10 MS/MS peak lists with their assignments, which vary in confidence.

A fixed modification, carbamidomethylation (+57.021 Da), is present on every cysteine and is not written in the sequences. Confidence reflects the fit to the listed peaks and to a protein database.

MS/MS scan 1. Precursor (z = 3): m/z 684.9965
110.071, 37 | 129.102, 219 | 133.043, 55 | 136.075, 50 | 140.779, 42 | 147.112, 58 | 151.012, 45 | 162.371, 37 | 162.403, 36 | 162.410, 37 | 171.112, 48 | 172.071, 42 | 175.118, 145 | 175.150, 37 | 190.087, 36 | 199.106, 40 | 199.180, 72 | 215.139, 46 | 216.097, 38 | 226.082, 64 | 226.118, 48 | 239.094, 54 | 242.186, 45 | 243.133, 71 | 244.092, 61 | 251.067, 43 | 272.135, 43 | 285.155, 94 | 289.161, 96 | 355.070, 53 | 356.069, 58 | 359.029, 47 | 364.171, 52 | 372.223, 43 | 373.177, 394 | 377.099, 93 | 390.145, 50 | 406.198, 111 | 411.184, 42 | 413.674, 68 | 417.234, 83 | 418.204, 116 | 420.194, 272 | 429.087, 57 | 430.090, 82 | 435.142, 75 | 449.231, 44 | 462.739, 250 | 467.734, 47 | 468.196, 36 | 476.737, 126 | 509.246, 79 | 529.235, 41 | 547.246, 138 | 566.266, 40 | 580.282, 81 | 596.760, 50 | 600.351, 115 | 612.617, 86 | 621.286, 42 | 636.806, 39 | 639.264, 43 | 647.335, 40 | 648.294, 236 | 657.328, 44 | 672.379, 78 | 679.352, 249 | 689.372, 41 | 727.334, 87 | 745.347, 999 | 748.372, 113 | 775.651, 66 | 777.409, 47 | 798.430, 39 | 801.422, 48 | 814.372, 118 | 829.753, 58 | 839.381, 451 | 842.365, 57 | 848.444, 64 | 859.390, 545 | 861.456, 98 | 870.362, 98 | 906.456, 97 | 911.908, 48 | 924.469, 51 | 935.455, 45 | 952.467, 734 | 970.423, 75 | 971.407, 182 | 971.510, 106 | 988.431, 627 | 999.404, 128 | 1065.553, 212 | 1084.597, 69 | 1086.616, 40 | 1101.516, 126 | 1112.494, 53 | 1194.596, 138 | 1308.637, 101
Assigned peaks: {"immonium H": 110.07, "immonium C(cam)": 133.04, "int AV": 171.11, "int NG": 172.07, "y1": 175.12, "int PT": 199.11, "int IE-CO": 215.14, "int EN-CO": 216.10, "int EN-H2O": 226.08, "int IE": 243.13, "int EN": 244.09, "y2-NH3": 272.14, "y2": 289.16, "y6-H2O^2+": 364.17, "y6^2+": 373.18, "y3": 418.20, "b8^2+": 420.19, "b9-H2O^2+": 467.73, "b9^2+": 476.74, "b5": 509.25, "y4-H2O": 529.24, "y4": 547.25, "b6": 580.28, "y5": 648.29, "b7": 679.35, "y6-H2O": 727.33, "y6": 745.35, "b8": 839.38, "y7-NH3": 842.37, "y7": 859.39, "a9": 924.47, "b9": 952.47, "y8-H2O": 970.42, "y8-NH3": 971.41, "y8": 988.43, "b10": 1065.55, "y9": 1101.52, "b11": 1194.60, "b12": 1308.64}
Leading candidate: LSNGHAVCLIENPTEENR (99%)
Calculated mass: 2051.9695 Da
Precursor neutral mass: 2051.968 Da

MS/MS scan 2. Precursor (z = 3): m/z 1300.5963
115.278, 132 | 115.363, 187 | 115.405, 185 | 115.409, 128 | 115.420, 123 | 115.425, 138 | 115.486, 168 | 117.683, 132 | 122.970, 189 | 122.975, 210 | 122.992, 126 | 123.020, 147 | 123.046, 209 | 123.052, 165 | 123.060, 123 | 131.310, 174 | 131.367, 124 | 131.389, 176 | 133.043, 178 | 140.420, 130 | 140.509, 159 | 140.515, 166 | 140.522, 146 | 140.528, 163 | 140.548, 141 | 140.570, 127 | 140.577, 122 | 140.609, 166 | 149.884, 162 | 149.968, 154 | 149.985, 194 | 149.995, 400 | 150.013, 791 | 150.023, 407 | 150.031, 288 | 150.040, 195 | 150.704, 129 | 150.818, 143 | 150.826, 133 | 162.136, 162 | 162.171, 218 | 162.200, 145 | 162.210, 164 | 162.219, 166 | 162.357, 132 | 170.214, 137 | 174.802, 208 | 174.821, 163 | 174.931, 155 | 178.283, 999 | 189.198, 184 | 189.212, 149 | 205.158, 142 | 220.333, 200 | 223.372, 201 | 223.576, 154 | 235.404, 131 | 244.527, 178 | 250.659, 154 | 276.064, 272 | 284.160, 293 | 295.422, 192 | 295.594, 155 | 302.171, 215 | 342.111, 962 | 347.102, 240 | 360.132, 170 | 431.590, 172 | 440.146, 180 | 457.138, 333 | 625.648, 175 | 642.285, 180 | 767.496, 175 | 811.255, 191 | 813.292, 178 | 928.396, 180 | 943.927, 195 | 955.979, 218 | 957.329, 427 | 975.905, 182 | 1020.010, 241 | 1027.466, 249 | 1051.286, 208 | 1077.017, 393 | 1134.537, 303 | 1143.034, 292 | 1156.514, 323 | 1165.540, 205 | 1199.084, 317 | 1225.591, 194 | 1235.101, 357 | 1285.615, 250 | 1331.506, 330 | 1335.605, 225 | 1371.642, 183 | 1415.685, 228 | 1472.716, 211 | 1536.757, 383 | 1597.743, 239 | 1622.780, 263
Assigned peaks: {"immonium C(cam)": 133.04, "b3-H2O": 284.16, "b3": 302.17, "y2": 342.11, "int ADC": 347.10, "y3": 457.14, "y7-H2O": 811.26, "b9": 928.40, "y8": 957.33, "b10": 1027.47, "b20^2+": 1077.02, "b11": 1156.51, "b22^2+": 1199.08, "b23-H2O^2+": 1225.59, "y12": 1331.51, "b13": 1371.64, "b27^2+": 1415.69}
Leading candidate: STLAESSDHVEKSPQSLLQDMLATGGFLQGDEADCY (90%)
Calculated mass: 3898.7513 Da
Precursor neutral mass: 3898.767 Da

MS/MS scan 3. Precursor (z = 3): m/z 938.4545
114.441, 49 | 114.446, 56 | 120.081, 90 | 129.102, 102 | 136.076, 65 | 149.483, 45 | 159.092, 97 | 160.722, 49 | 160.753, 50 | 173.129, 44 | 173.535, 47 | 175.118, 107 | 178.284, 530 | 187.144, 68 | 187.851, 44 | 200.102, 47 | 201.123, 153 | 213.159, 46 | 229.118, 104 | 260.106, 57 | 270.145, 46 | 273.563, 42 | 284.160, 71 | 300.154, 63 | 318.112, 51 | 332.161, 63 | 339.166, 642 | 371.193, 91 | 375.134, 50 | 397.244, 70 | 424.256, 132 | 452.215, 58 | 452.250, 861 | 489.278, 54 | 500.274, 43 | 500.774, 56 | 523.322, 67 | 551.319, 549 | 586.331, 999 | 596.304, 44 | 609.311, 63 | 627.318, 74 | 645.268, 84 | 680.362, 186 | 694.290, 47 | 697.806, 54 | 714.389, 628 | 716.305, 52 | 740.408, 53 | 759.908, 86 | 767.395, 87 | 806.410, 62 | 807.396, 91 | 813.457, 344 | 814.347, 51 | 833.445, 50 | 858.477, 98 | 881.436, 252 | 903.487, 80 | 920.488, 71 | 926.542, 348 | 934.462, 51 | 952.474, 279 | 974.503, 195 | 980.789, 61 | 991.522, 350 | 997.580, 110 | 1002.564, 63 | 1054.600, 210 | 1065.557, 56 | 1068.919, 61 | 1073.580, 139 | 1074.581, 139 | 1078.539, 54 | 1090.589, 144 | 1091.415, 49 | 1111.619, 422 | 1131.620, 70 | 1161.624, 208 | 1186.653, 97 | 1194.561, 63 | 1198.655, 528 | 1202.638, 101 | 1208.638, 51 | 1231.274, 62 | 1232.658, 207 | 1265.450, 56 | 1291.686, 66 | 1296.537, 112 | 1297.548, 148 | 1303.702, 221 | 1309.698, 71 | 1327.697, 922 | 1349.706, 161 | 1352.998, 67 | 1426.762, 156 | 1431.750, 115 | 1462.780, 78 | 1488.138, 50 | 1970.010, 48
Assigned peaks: {"immonium F": 120.08, "y1-H2O": 129.10, "immonium Y": 136.08, "a2": 201.12, "b2": 229.12, "b3": 300.15, "b4": 371.19, "y5-H2O": 609.31, "y5": 627.32, "y6": 740.41, "b15^2+": 814.35, "y8": 974.50, "y9": 1073.58, "y9 isotope": 1074.58, "y10": 1186.65, "b12": 1296.54, "b12 isotope": 1297.55}
Leading candidate: DLAAMDKDSFSDPYAIVSFLHQSQK (90%)
Calculated mass: 2812.3378 Da
Precursor neutral mass: 2812.342 Da

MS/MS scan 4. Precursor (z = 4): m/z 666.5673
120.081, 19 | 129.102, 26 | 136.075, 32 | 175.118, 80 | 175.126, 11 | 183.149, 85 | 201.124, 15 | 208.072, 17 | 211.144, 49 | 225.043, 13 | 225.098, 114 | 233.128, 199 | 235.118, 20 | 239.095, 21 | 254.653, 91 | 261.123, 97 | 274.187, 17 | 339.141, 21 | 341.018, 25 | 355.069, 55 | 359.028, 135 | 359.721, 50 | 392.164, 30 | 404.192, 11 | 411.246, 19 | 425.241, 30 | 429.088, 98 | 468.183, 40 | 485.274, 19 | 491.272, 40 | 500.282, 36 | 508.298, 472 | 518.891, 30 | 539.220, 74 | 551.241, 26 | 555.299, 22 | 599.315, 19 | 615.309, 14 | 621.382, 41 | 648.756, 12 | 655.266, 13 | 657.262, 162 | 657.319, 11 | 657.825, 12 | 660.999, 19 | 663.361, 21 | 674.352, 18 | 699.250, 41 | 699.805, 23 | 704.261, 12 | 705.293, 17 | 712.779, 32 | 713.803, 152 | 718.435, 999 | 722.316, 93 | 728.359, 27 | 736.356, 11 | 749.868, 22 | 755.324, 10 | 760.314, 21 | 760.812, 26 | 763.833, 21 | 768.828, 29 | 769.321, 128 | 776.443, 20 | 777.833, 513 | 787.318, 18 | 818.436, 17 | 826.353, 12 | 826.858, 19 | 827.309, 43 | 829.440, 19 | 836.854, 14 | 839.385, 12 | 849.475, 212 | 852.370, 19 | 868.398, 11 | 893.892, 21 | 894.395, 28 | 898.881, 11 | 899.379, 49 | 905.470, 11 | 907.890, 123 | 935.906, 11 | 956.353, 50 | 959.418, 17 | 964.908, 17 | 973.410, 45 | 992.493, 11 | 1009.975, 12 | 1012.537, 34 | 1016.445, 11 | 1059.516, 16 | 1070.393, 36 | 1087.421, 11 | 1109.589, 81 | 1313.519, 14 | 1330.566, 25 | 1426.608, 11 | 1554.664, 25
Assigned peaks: {"immonium Y": 136.08, "y1": 175.12, "int PI-CO": 183.15, "int PI": 211.14, "b2": 225.10, "int PY-CO": 233.13, "int PH": 235.12, "y4^2+": 254.65, "int PY": 261.12, "y2": 274.19, "b3": 339.14, "y6^2+": 359.72, "int PYM": 392.16, "y3": 411.25, "y7^2+": 425.24, "b4": 468.18, "int KDLQ": 485.27, "y4-NH3": 491.27, "y4": 508.30, "b13^3+": 518.89, "b5": 539.22, "b14^3+": 551.24, "y9^2+": 555.30, "y5": 621.38, "b11^2+": 657.26, "b6": 699.25, "b12-NH3^2+": 705.29, "b12^2+": 713.80, "y6": 718.44, "b13-H2O^2+": 768.83, "b13-NH3^2+": 769.32, "b13^2+": 777.83, "b14^2+": 826.35, "b14^2+ isotope": 826.86, "b7": 827.31, "y7": 849.48, "b15-H2O^2+": 898.88, "b15-NH3^2+": 899.38, "b15^2+": 907.89, "b8": 956.35, "b16^2+": 973.41, "y8": 1012.54, "b9": 1070.39, "y9": 1109.59, "b11": 1313.52, "b12": 1426.61, "b13": 1554.66}
Leading candidate: SHNEACQENKDLQPYMPIPHVR (99%)
Calculated mass: 2662.2380 Da
Precursor neutral mass: 2662.240 Da

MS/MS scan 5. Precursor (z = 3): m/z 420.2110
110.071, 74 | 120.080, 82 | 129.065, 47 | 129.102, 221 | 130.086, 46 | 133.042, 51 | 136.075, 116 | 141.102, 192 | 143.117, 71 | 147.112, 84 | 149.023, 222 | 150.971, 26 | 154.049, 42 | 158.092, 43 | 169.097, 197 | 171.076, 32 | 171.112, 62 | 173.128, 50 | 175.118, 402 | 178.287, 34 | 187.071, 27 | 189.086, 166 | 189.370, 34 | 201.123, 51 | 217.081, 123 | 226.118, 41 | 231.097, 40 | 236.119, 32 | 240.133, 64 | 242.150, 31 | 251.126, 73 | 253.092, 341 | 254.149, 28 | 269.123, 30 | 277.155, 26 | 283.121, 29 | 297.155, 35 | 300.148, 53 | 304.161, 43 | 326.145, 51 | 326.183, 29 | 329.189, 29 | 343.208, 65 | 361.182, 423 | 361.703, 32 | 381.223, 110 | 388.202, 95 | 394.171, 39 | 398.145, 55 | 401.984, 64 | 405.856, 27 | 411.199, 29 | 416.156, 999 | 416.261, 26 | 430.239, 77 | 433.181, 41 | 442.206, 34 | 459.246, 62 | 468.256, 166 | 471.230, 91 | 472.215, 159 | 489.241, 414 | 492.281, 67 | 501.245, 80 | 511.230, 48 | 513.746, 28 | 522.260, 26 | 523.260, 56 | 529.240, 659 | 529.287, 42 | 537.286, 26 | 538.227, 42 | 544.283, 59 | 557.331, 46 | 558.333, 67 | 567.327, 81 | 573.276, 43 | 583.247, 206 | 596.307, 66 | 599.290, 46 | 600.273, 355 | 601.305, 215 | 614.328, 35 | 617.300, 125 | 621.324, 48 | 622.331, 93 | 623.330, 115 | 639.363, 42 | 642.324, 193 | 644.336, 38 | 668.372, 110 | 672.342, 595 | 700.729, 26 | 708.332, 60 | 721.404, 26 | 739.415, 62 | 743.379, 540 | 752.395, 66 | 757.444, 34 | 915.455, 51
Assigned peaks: {"immonium H": 110.07, "immonium Y": 136.08, "y1-NH3": 158.09, "y1": 175.12, "int GE": 187.07, "y4-H2O^2+": 236.12, "int LQ": 242.15, "b2": 253.09, "int YI": 277.16, "y5-H2O^2+": 300.15, "y2": 304.16, "y3": 361.18, "b3-H2O": 398.15, "b3": 416.16, "y4-H2O": 471.23, "y4-NH3": 472.22, "y4": 489.24, "a4": 501.25, "b4-H2O": 511.23, "b4": 529.24, "y5-H2O": 599.29, "y5-NH3": 600.27, "a5": 614.33, "y5": 617.30, "b5": 642.32}
Leading candidate: DHYILQQGER (99%)
Calculated mass: 1257.6102 Da
Precursor neutral mass: 1257.611 Da

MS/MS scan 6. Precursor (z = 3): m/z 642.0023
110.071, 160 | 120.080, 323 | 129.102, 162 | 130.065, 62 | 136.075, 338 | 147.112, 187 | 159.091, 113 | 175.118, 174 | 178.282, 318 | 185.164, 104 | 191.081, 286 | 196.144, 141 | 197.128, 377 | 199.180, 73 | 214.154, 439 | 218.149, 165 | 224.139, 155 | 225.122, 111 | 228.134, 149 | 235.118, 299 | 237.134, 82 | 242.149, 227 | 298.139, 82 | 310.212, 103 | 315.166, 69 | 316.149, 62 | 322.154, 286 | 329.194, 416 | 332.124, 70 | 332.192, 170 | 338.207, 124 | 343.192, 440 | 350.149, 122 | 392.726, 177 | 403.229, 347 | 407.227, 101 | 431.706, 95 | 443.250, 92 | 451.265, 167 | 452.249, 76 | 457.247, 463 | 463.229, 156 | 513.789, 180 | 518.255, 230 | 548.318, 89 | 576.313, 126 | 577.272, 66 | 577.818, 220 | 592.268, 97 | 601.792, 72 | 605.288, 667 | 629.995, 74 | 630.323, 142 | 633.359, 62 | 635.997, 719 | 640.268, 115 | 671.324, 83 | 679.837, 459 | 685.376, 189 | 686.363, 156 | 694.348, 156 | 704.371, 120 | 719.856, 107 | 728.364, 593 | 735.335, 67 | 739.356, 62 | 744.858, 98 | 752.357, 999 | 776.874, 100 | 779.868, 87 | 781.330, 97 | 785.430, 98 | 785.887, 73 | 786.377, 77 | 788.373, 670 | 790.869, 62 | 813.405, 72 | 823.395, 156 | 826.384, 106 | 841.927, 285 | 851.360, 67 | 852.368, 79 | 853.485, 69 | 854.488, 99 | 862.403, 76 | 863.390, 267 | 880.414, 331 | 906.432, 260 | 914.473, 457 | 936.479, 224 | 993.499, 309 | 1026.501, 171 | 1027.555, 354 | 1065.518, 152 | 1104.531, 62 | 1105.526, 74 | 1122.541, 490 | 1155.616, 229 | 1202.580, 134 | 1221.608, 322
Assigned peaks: {"immonium H": 110.07, "immonium F": 120.08, "y1-H2O": 129.10, "y1": 147.11, "a2": 214.15, "y2": 218.15, "b2-H2O": 224.14, "b2-NH3": 225.12, "int IN": 228.13, "int PH": 235.12, "int HV": 237.13, "b2": 242.15, "y3-NH3": 315.17, "y3": 332.19, "b3-NH3": 338.21, "b6-H2O^2+": 343.19, "b7-H2O^2+": 392.73, "y4": 403.23, "y8-H2O^2+": 431.71, "b4-H2O": 451.27, "b4-NH3": 452.25, "b8-H2O^2+": 457.25, "int PHVE": 463.23, "b9-H2O^2+": 513.79, "y5": 518.26, "b5-H2O": 548.32, "int PHVEL": 576.31, "b10-H2O^2+": 577.82, "y6": 605.29, "p-H2O^3+": 636.00, "y12-NH3^2+": 671.32, "y12^2+": 679.84, "b6-H2O": 685.38, "b6-NH3": 686.36, "int PHVELQ": 704.37, "y13-NH3^2+": 719.86, "y13^2+": 728.36, "y7-NH3": 735.34, "y7": 752.36, "y14-NH3^2+": 776.87, "b7-NH3": 785.43, "y15^2+": 841.93, "y8-H2O": 862.40, "y8-NH3": 863.39, "y8": 880.41, "b8-NH3": 914.47, "y9": 993.50, "b9-NH3": 1027.56, "y10-H2O": 1104.53, "y10-H2O isotope": 1105.53, "y10": 1122.54, "b10-NH3": 1155.62, "y11": 1221.61}
Leading candidate: QLINPHVELQFSDANAK (99%)
Calculated mass: 1922.9850 Da
Precursor neutral mass: 1922.985 Da

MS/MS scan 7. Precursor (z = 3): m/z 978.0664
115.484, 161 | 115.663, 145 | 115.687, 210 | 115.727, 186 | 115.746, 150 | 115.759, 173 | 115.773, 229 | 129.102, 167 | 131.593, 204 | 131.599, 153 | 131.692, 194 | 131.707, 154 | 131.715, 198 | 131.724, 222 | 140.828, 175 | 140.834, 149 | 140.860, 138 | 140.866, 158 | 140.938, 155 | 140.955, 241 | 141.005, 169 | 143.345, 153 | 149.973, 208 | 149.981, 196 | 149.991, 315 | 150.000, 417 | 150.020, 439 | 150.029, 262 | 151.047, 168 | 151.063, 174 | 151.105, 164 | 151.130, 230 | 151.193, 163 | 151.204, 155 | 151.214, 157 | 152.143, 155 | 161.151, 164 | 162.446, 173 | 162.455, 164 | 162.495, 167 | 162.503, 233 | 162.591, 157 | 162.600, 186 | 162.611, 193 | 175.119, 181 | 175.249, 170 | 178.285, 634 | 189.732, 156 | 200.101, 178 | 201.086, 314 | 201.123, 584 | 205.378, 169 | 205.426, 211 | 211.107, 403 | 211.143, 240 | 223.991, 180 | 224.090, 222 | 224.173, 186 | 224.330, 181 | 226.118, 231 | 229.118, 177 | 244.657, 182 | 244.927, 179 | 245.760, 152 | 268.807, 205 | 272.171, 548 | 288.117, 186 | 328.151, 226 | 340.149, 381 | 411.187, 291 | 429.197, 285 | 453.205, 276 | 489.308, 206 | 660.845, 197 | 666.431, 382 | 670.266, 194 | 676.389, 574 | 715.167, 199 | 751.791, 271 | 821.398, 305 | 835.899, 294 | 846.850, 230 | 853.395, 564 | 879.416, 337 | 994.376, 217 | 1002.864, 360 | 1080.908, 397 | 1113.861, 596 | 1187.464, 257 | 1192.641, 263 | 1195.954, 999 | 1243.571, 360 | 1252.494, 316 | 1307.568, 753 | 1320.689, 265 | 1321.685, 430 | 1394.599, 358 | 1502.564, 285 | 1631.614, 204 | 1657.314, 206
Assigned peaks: {"y1": 175.12, "a2": 201.12, "b2-H2O": 211.11, "b2": 229.12, "y2": 272.17, "int TEG": 288.12, "b3-H2O": 340.15, "b4-H2O": 411.19, "b4": 429.20, "y6": 676.39, "y12^2+": 751.79, "y16^2+": 1002.86, "y18^2+": 1080.91, "y20^2+": 1195.95, "y21^2+": 1252.49, "y12": 1502.56, "y13": 1631.61}
Leading candidate: EVEAITEGVEEDEGCCCCEPGHLPR (90%)
Calculated mass: 2931.1779 Da
Precursor neutral mass: 2931.177 Da

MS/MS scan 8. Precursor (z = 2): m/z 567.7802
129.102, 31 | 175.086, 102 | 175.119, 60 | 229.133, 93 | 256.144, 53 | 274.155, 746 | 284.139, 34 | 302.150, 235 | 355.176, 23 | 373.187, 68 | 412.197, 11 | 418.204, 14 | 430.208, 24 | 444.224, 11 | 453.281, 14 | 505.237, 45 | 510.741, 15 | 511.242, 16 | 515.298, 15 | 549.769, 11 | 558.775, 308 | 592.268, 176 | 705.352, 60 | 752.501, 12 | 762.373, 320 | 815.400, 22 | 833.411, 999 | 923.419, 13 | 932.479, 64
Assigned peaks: {"y1-H2O": 129.10, "a3": 274.16, "b3-H2O": 284.14, "b3": 302.15, "b5-H2O": 412.20, "b5": 430.21, "p-H2O^2+": 558.78, "y7": 705.35, "y9-H2O": 815.40, "y9": 833.41, "y10": 932.48}
Leading candidate: MAVGASGLEGDK (80%); MAVAGSGLEGDK (5%); something unlisted (15%)
The order of two neighbouring residues is in doubt.
Precursor neutral mass: 1133.546 Da

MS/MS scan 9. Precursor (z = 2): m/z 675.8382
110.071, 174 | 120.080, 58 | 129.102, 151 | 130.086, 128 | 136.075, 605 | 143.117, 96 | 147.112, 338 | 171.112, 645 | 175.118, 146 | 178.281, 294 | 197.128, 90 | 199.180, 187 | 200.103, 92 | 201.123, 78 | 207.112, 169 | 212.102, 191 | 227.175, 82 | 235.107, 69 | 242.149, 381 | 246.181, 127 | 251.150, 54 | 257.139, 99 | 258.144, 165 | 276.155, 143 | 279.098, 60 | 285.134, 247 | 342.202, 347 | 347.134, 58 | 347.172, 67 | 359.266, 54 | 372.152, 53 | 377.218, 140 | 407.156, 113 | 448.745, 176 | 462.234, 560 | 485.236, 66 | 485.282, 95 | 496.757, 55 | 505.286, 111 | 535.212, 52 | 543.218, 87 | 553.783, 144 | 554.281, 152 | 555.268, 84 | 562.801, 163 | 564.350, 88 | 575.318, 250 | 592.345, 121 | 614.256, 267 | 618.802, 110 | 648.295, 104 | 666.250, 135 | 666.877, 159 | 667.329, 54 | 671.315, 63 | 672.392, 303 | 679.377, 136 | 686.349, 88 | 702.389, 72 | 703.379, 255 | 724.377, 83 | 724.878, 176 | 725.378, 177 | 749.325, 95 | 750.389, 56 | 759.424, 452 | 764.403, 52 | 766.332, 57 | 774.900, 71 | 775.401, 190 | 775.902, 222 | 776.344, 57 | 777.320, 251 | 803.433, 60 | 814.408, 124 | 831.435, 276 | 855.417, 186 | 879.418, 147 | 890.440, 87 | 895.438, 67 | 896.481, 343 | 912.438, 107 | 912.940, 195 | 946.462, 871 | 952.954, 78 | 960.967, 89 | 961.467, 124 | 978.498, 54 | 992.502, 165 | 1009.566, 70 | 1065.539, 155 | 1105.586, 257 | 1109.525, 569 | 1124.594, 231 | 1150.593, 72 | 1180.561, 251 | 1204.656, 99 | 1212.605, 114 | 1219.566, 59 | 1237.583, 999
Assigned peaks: {"y1-H2O": 129.10, "y1-NH3": 130.09, "immonium Y": 136.08, "a2": 143.12, "y1": 147.11, "b2": 171.11, "int AY-CO": 207.11, "int AY": 235.11, "b3": 242.15, "y2-H2O": 258.14, "y2": 276.16, "int YD": 279.10, "int DQQ": 372.15, "int YDQ": 407.16, "y3": 462.23, "int DQQI": 485.24, "int YDQQ": 535.21, "y8^2+": 555.27, "y4": 575.32, "b6": 648.30, "p-NH3^2+": 667.33, "y5-NH3": 686.35, "y5": 703.38, "y6-NH3": 814.41, "y6": 831.44, "y7": 946.46, "y8": 1109.53, "y9": 1180.56, "y10-H2O": 1219.57, "y10": 1237.58}
Leading candidate: IGAYDQQIWEK (99%)
Calculated mass: 1349.6616 Da
Precursor neutral mass: 1349.662 Da

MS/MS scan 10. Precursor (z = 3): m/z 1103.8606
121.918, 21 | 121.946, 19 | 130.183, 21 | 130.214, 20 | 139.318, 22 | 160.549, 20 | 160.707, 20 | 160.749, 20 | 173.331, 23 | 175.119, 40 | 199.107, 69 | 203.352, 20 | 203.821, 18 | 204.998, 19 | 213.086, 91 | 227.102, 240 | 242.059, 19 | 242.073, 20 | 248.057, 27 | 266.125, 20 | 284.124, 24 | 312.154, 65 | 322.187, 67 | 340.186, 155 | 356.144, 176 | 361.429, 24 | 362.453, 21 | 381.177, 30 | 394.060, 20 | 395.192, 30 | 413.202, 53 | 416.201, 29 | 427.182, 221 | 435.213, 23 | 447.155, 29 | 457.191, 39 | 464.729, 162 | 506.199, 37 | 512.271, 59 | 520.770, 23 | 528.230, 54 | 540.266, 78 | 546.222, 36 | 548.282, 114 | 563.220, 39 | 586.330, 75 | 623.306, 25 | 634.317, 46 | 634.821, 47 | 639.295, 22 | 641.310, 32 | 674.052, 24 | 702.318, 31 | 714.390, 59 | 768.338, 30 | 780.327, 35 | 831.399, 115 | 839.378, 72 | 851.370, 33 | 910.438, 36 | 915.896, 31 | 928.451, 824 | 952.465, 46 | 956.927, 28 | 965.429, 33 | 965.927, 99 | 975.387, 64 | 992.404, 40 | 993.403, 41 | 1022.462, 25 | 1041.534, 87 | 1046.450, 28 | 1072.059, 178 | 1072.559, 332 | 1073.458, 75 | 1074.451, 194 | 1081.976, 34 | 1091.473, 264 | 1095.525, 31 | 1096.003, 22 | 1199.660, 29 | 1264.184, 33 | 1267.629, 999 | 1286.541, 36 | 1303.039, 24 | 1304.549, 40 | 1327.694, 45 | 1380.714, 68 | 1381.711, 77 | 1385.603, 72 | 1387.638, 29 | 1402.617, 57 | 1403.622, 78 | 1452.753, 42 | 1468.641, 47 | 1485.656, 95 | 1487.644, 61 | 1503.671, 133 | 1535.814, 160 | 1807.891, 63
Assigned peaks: {"y1": 175.12, "int TP": 199.11, "int PD": 213.09, "int PE": 227.10, "b2": 266.13, "int PGE": 284.12, "int VPD": 312.15, "y2": 322.19, "int LPE": 340.19, "int PEE": 356.14, "int PPGE": 381.18, "int PDVT": 413.20, "y7^2+": 416.20, "int PEEA": 427.18, "int TPEE": 457.19, "y8^2+": 464.73, "b4-NH3": 506.20, "y9-H2O^2+": 512.27, "int PEEAL": 540.27, "y4": 548.28, "b5-NH3": 563.22, "y11^2+": 634.32, "y11^2+ isotope": 634.82, "int PDVTPE": 639.30, "y7": 831.40, "y8-H2O": 910.44, "y8": 928.45, "b18^2+": 965.43, "b9-NH3": 975.39, "b9": 992.40, "b9 isotope": 993.40, "y9": 1041.53, "b10-H2O": 1073.46, "b10-NH3": 1074.45, "b10": 1091.47, "y11": 1267.63, "y12": 1380.71, "y12 isotope": 1381.71, "b13-NH3": 1385.60, "b13": 1402.62, "b13 isotope": 1403.62, "b14-H2O": 1485.66, "b14": 1503.67}
Leading candidate: QHEQGPGEEVPDVTPEEALPELPPGEPEFR (90%)
Calculated mass: 3308.5473 Da
Precursor neutral mass: 3308.560 Da

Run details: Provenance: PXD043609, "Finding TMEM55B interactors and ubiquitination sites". Biological source: Homo sapiens. The study asks how the lysosomal protein TMEM55B coordinates cellular responses to oxidative stress. GFP-tagged TMEM55B (wild type or the PPXY-motif mutant P66A) was immunoprecipitated from U2OS cells treated with or without sodium arsenite, and the interactors and ubiquitination sites of TMEM55B were identified by mass spectrometry. The sample: strain: U2OS; material: cells; genotype: overexpression of TMEM55B-GFP; extract: GFP immunoprecipitation, gel bands. Proteolysis was carried out with trypsin. Peptides were fragmented with HCD and the spectra were recorded on Orbitrap Fusion Lumos.